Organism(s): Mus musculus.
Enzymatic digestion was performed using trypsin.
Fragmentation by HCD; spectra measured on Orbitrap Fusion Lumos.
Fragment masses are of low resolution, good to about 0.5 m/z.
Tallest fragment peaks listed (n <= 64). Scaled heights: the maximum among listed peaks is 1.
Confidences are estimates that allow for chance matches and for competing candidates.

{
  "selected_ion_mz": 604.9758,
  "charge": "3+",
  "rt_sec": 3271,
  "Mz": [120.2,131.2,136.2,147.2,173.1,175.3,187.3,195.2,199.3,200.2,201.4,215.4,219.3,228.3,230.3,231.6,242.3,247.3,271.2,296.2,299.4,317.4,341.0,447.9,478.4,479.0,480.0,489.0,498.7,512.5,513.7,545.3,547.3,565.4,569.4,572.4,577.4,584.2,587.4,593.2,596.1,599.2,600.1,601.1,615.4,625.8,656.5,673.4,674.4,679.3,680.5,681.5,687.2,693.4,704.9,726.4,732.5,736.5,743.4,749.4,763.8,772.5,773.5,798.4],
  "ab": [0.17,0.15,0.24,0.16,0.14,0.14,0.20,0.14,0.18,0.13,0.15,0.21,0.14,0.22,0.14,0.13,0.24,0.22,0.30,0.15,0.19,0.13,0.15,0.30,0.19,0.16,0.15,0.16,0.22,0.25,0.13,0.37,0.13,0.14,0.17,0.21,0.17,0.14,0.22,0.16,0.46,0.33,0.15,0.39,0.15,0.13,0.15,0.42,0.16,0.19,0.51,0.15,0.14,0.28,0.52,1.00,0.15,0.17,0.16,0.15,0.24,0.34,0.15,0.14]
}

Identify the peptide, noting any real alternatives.
#1 GHVTGIDMTEVQVEVAK (99%)

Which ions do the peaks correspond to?
680.5 [b7+], 673.4 [y6+], 545.3 [y5+], 772.5 [y7+], 599.2 [precursor-H2O+++], 674.4 [y6+ 13C], 147.2 [y1+], 773.5 [y7+ 13C], 565.4 [b6+], 798.4 [b15++], 195.2 [b2+], 547.3 [b6-H2O+], 317.4 [y3+]

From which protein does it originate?
Arsenite methyltransferase (As3mt, Q91WU5), residues 97 to 113.

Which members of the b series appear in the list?
b2, b6, b7 and b15.

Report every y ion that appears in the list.
y1, y3, y5, y6 and y7.

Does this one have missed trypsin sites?
No missed sites.